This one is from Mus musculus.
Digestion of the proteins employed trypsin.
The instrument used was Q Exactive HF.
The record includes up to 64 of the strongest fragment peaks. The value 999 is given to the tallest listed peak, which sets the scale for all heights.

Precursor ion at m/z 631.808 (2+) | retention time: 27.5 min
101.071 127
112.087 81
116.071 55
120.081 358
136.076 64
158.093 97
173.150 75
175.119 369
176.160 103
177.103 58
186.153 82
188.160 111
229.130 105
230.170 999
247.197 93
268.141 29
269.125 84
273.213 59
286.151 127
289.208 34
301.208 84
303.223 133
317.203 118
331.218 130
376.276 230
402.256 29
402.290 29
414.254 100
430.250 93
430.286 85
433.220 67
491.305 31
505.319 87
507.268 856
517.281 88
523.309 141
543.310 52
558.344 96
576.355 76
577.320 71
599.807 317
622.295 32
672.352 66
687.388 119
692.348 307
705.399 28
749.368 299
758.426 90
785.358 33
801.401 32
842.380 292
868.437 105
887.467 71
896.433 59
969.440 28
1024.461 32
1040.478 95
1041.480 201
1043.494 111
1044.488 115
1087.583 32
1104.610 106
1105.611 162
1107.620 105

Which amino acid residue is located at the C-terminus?
Arginine (R)

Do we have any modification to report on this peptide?
Yes, it carries a TMT 6/10/11-plex tag on the N-terminus and oxidation on M2.

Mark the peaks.
immonium Q 101.071
immonium R-NH3 112.087
immonium F 120.081
immonium Y 136.076
y1-NH3 158.093
y1 175.119
intact tag 230.170
y2-NH3 286.151
a1 303.223
b1 331.218
b2-CH4SO 414.254
y3-NH3 433.220
y4 507.268
b3-CH4SO 577.320
parent-CH4SO++ 599.807
y5 622.295
b4-CH4SO 692.348
b5-CH4SO 749.368
y6 785.358
b6-CH4SO 896.433

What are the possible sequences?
{"[+229.1629]-TM[+15.9949]YDGFQR": 0.99}

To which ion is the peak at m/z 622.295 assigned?
At m/z 622.295 the ion is y5, which denotes the last 5 residues (DGFQR), charge 1+.